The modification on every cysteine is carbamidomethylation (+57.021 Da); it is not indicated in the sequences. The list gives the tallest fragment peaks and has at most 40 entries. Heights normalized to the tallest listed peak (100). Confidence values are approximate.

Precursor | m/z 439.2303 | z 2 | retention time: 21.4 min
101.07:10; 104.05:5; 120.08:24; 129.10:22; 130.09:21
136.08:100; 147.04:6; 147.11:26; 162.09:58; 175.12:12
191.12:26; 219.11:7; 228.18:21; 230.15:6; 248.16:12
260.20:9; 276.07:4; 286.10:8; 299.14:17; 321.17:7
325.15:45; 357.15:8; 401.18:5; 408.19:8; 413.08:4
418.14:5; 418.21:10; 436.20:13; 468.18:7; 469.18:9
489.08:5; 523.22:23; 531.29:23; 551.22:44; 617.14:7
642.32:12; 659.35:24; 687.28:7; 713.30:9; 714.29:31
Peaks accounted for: 175.12 -> y1, 418.21 -> y3, 531.29 -> y4, 659.35 -> y5, 219.11 -> b2, 401.18 -> y3-17, 642.32 -> y5-17, 321.17 -> y5-18^2+, 191.12 -> a2, 101.07 -> immonium Q, 120.08 -> immonium F
Suggested sequence: AFQLQDR
Reliability: 98%
Not ruled out: none in contention
Elemental formula: C38H60N12O12
Share of listed intensity explained: 23%
Bonds covered: 4 of 6
Stretches of unproven order: A1-F2, Q5-D6

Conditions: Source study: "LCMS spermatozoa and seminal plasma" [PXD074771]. Sample: Equus caballus. Digestion was done with trypsin. Spectra from Q Exactive HF, fragmentation method HCD.